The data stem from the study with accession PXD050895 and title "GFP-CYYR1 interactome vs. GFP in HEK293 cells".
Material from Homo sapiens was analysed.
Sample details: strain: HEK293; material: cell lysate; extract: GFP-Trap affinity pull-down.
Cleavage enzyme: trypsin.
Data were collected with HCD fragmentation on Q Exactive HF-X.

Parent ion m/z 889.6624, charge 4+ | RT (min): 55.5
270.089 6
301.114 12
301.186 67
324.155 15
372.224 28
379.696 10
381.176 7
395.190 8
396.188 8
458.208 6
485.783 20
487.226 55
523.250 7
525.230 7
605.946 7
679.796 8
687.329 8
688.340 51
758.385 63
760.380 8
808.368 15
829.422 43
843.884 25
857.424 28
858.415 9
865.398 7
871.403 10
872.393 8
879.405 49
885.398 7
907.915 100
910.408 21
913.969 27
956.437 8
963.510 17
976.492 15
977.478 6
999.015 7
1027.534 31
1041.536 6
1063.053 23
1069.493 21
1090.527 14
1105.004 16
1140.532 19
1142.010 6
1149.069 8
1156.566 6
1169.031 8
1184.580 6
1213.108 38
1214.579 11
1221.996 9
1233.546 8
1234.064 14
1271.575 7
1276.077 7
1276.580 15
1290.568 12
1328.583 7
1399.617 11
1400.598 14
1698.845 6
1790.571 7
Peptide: SRQDPGTDRTEDSGLAAGPPEAAGENFAPCSVAPGK
P(correct): 90%
Formula: C147H231N45O56S
Mass error: -3.6 ppm
Share of listed intensity explained: 60%
Backbone bonds with an ion: 17 of 35
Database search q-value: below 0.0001
Source protein: FLYWCH family member 2 (FLYWCH2, Q96CP2)
Location: 103-138
Species: Homo sapiens
Order not fixed by the main ion series: S1-D4, P5-D12, S13-L15, P20-E21, P29-V32, P34-K36
Assignments: 301.114 GEN internal | 301.186 y3 | 324.155 PPE internal | 372.224 y4 | 379.696 y8++ | 381.176 GPPE internal | 395.190 PPEA internal | 458.208 PCSVA internal | 487.226 b4 | 523.250 PPEAAG internal | 679.796 b12++ | 758.385 y8 | 808.368 b15++ | 829.422 y9 | 843.884 b16++ | 871.403 y18++ | 879.405 b17++ | 885.398 precursor-NH3++++ | 907.915 b18++ | 956.437 b19++ | 976.492 y10 | 1069.493 b21++ | 1090.527 y11 | 1105.004 b22++ | 1140.532 b23++ | 1169.031 b24++ | 1233.546 b25++ | 1276.580 y13 | 1290.568 b26++ | 1399.617 b28++